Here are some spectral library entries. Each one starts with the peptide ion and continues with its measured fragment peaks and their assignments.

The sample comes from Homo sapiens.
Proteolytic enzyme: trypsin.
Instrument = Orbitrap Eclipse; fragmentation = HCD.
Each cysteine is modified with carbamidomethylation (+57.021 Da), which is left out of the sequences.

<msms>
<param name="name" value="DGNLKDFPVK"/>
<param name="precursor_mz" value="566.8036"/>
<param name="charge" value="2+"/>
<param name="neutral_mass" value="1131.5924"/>
<peak_mz>120.081 129.102 130.086 136.076 145.061 147.112 157.133 169.133 173.055 175.119 179.817 186.123 187.145 193.097 229.029 236.442 239.111 245.128 246.182 287.098 343.234 382.184 490.301 509.288 557.797 558.299 587.318 605.327 625.301 643.306 676.395 678.340 733.423 743.862 747.435 790.369 825.422 846.503 912.443 931.447</peak_mz>
<y>43 69 53 22 13 99 13 13 14 39 11 21 13 24 50 10 11 12 16 49 37 14 37 26 15 22 17 24 14 40 42 35 46 23 21 100 13 21 24 26</y>
<annotation>"F immonium" "y_1-H2O" "y_1-NH3" "" "a_2" "y_1" "" "" "b_2" "" "" "" "" "" "" "" "" "int. FP" "y_2" "b_3" "y_3" "" "y_4" "y_9(2+)" "p-H2O(2+)" "" "y_5-H2O" "y_5" "" "b_6" "" "" "y_6" "" "" "b_7" "" "y_7" "" ""</annotation>
</msms>
P(correct): 0.99

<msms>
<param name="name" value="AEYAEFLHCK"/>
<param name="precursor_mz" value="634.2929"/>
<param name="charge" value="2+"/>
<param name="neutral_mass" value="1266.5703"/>
<peak_mz>129.102 136.076 147.113 155.082 173.092 175.120 185.093 201.087 205.063 207.113 229.033 235.108 265.118 276.102 307.143 310.966 361.126 364.151 444.204 485.312 524.793 534.249 549.293 557.288 623.704 694.354 704.361 706.144 815.392 833.405 904.443 993.493 1024.512 1067.487 1068.510</peak_mz>
<y>20 100 17 14 66 9 13 54 11 24 33 18 10 12 33 10 12 32 49 18 11 24 10 33 11 12 49 10 11 56 78 29 12 51 13</y>
<annotation>"y_1-H2O" "Y immonium" "y_1" "" "a_2" "" "" "b_2" "" "int. YA-CO" "" "int. YA" "" "" "y_2" "" "" "b_3" "y_3" "" "" "y_8(2+)" "" "y_4" "" "" "y_5" "" "y_6-H2O" "y_6" "y_7" "" "" "y_8" ""</annotation>
</msms>
P(correct): 0.99

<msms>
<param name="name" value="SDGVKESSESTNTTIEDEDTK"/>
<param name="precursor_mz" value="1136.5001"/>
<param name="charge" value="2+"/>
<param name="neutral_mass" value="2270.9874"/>
<peak_mz>126.281 126.337 129.102 140.959 147.113 229.028 248.160 260.087 328.732 331.162 359.157 363.188 378.736 487.250 492.229 598.279 607.258 616.293 685.314 703.321 736.298 737.292 849.385 895.644 913.922 919.397 938.544 948.411 948.944 950.424 957.418 1035.477 1051.483 1118.504 1127.493 1127.978 1165.529 1266.578 1353.604 1482.660 1537.703 1569.676 1638.683 1656.711 1665.758 1768.728 1785.767 1913.858 2024.811</peak_mz>
<y>19 16 95 19 23 43 99 45 13 48 24 38 15 13 41 30 47 67 16 28 100 22 36 15 17 28 17 20 17 49 61 56 28 30 62 73 27 27 62 24 24 34 20 78 22 15 52 21 28</y>
<annotation>"" "" "y_1-H2O" "" "y_1" "" "y_2" "b_3" "" "a_4" "b_4" "y_3" "" "b_5" "y_4" "b_6-H2O" "y_5" "b_6" "b_7-H2O" "b_7" "y_6" "" "y_7" "" "" "b_9" "" "y_17-H2O(2+)" "" "y_8" "y_17(2+)" "y_19(2+)" "y_9" "" "p-H2O(2+)" "p-NH3(2+)" "y_10" "y_11" "y_12" "y_13" "" "y_14" "y_15-H2O" "y_15" "b_16" "y_16-NH3" "y_16" "y_17" "b_19"</annotation>
</msms>
P(correct): 0.99